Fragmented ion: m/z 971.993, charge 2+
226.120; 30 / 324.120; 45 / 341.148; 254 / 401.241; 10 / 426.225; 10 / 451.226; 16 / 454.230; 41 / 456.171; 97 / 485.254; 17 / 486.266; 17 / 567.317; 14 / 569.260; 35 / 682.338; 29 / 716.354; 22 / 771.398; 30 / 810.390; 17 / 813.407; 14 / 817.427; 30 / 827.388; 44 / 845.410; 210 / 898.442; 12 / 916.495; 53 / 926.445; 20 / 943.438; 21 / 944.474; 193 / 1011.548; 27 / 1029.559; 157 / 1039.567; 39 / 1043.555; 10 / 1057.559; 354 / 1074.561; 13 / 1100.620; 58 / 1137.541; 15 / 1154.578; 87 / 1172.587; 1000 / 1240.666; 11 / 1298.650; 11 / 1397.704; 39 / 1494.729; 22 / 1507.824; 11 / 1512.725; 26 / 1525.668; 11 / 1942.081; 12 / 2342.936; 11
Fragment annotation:
mz,ion
771.398,y7
486.266,b4
716.354,b6 +ET
845.410,b7 +E
944.474,b8 +V
1057.559,b9 +I
1172.587,b10 +D
1397.704,b12 +PQ
1512.725,b13 +D
813.407,b14++ +L
827.388,b7-H2O
926.445,b8-H2O
1039.567,b9-H2O
1154.578,b10-H2O
1494.729,b13-H2O
1029.559,a9
226.120,internal-PQ
341.148,internal-DPQ
454.230,internal-IDPQ
456.171,internal-DPQD
567.317,internal-PQDLL
Proposed sequence: ESIRETEVIDPQDLLEG
Assignment confidence: 99%
Modified residues: none; Elemental formula: C82H135N21O33; Explained intensity: 85%; Backbone bonds with an ion: 9 of 16; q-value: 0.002; Precursor neutral mass: 1941.971 Da; Order not fixed by the main ion series: E1-R4, E5-T6, P11-Q12, L15-G17

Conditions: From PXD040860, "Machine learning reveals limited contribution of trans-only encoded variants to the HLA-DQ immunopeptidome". Sample source (organism): Homo sapiens. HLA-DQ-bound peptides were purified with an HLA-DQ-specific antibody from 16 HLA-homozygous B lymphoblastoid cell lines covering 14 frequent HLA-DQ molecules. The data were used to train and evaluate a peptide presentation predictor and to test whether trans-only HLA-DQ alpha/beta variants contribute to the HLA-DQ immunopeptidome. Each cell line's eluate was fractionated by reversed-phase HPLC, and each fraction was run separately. Recorded for this sample: run type: fraction series; strain: IHW09063; material: HLA-homozygous B lymphoblastoid cells; medium: RPMI with 15% fetal bovine serum and sodium pyruvate; extract: HLA-DQ-bound peptides (SPVL3 antibody affinity eluate); fraction: RP-HPLC fraction 24. No digest: the peptides were measured without adding a protease. The mass spectrometer was TripleTOF 5600.